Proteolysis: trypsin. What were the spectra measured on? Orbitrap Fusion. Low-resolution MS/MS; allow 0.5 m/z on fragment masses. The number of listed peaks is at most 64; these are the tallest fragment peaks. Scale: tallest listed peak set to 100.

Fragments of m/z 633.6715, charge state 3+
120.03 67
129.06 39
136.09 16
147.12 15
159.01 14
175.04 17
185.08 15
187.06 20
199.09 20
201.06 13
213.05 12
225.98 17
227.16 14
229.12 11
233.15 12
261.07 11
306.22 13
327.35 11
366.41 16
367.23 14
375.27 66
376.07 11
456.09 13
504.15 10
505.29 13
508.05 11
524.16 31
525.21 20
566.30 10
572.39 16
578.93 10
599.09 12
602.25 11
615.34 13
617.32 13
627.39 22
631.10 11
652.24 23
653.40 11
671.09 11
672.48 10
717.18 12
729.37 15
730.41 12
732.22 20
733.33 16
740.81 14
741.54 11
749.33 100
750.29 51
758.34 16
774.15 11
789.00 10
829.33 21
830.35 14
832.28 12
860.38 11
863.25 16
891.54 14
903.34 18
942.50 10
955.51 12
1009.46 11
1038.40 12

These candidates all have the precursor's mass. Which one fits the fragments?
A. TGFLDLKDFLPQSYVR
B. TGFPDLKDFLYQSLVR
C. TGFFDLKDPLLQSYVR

TGFLDLKDFLPQSYVR, option A. Ion matches (b and y): 12 for A, 7 for B and 7 for C.

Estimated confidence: 0.99
Annotation: y1+ (175.04), y4+ (524.16), y5+ (652.24), y6+ (749.33), y6++ (375.27), y8+ (1009.46), y8++ (505.29), y11+++ (456.09), y12++ (740.81), b2+ (159.01), b3+ (306.22), b15++ (863.25), b7-NH3+ (758.34), Imm-F (120.03), Imm-Y (136.09), y5+ iso1 (653.40), y6+ iso1 (750.29)